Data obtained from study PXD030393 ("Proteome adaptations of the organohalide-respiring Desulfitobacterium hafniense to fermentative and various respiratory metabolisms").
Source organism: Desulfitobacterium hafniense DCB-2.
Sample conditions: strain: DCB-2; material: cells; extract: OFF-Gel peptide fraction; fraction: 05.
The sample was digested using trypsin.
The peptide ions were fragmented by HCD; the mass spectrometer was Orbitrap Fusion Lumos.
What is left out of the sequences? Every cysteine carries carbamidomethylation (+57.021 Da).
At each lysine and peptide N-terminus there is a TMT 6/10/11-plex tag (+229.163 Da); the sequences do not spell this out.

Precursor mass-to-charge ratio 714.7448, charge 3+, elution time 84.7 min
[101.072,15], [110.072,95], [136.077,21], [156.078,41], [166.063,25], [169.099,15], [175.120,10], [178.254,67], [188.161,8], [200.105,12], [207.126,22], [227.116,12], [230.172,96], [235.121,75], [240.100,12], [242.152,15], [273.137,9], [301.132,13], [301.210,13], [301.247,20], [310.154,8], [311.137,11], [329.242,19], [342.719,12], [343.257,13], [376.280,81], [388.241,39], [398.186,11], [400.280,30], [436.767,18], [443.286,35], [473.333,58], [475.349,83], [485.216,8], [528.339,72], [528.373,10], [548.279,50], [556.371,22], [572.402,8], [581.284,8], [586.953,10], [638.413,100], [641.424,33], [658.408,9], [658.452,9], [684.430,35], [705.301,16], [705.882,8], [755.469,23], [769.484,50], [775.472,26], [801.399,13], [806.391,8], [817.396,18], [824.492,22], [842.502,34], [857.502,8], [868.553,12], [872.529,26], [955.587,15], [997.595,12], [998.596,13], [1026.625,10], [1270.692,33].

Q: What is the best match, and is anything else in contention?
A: VNIQASLAEDPHYVK
P(correct): 99%
Not ruled out: none close

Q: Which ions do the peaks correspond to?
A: 101.072 -> immonium Q, 110.072 -> immonium H, 136.077 -> immonium Y, 200.105 -> QA internal, 207.126 -> PH-CO internal, 230.172 -> intact tag, 235.121 -> PH internal, 242.152 -> IQ internal, 273.137 -> HY-CO internal, 301.132 -> HY internal, 301.247 -> a1, 329.242 -> b1, 376.280 -> y1, 388.241 -> y4^2, 398.186 -> PHY internal, 436.767 -> y5^2, 443.286 -> b2, 475.349 -> y2, 528.373 -> a3, 556.371 -> b3, 638.413 -> y3, 684.430 -> b4, 755.469 -> b5, 775.472 -> y4, 824.492 -> b6-H2O, 842.502 -> b6, 872.529 -> y5, 955.587 -> b7, 1026.625 -> b8, 1270.692 -> b10

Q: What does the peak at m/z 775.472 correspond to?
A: The ion y4 gives the peak at m/z 775.472; it corresponds to the last 4 residues (HYVK), charge 1+.

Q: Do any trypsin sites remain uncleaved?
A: No missed sites.

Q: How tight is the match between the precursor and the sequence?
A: A theoretical m/z of 714.7368 puts the error at +11.2 ppm.